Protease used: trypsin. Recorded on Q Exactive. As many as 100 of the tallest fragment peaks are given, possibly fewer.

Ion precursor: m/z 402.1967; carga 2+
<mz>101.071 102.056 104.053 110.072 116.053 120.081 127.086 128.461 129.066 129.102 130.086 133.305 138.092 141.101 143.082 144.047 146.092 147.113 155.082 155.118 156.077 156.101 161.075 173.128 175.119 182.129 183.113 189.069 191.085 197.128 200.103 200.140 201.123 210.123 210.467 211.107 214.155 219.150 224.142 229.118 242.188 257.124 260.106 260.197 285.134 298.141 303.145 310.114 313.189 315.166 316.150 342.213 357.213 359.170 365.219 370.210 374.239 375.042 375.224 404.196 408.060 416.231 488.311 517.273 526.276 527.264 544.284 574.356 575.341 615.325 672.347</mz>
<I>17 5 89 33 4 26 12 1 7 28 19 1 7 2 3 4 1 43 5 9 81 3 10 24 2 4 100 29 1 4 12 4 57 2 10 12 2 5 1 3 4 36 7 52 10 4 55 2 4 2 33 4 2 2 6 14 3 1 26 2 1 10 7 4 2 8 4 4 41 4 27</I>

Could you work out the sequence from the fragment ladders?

Precursor m/z 402.1967, charge 2+, neutral mass 802.379 Da.

y series, C-terminal end first, starting from the mass of water plus a proton (19.018):
y1 156.077: +137.059 = H
y2 303.145: +147.068 = F
y3 416.231: +113.086 = L/I
y4 544.284: +128.053 = Q
y5 615.325: +71.041 = A
y6 672.347: +57.022 = G
Subtracting the last y ion from MH+: 131.04 = M

b series, read from the N-terminus, starting from a proton (1.007):
b2 189.069: +188.062 = a gap (could be G + M, or S + T, in either order)
b3 260.106: +71.037 = A

So the match is MGAQIFH, and its mass works out to 802.380 Da. These steps cannot tell L from I.

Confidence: near certain, 99%
Peak annotations: M immonium at 104.053, y1 at 156.077, y2 at 303.145, internal-GAQ at 257.124, H immonium at 110.072, b2 at 189.069, y6 at 672.347, F immonium at 120.081, Q immonium at 101.071, internal-GAQI at 370.210, y2-H2O at 285.134, y3 at 416.231, a2 at 161.075, y4-NH3 at 527.264, b3 at 260.106, y4 at 544.284, internal-AQI at 313.189, y5 at 615.325, y4-H2O at 526.276